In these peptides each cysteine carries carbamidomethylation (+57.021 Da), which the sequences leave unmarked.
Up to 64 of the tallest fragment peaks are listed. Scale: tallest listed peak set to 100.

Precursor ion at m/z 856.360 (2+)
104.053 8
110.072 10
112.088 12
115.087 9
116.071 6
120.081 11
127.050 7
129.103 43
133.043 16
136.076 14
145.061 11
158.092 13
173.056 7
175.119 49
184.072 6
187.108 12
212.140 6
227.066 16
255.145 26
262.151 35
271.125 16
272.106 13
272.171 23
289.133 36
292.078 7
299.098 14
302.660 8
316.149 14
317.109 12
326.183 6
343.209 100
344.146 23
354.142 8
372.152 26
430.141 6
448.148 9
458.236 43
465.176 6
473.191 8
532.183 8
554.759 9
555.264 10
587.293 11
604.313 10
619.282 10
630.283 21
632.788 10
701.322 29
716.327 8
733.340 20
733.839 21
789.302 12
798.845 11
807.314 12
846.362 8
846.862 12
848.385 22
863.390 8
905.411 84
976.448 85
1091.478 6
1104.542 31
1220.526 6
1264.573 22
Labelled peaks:
* 104.053 = immonium M
* 112.088 = immonium R-NH3
* 120.081 = immonium F
* 133.043 = immonium C(cam)
* 145.061 = a(2)
* 158.092 = y(1)-NH3
* 173.056 = b(2)
* 175.119 = y(1)
* 255.145 = y(2)-NH3
* 272.171 = y(2)
* 289.133 = CK internal
* 292.078 = MC internal
* 299.098 = b(4)-H2O
* 317.109 = b(4)
* 326.183 = y(3)-NH3
* 343.209 = y(3)
* 430.141 = b(5)-H2O
* 448.148 = b(5)
* 458.236 = y(4)
* 630.283 = y(6)
* 632.788 = y(12)++
* 701.322 = y(7)
* 789.302 = b(8)-H2O
* 798.845 = y(16)++
* 807.314 = b(8)
* 848.385 = y(8)
* 905.411 = y(9)
* 976.448 = y(10)
* 1104.542 = y(11)
* 1264.573 = y(12)
Candidate sequences:
- N[+0.9840]GSGMCKAGFAGDDAPR | 0.99
Monoisotopic mass: 1710.7090 Da
Backbone bonds with an ion: 14 of 16
Order taken from the database: S3-G4, G12-D13

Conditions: Sample organism: Homo sapiens. Sample details: material: peripheral blood mononuclear cells; treatment: inflammatory stimulation plus dexamethasone; extract: nuclear proteins; method: Q Exactive LC-MS/MS. Note that fragmentation was by HCD.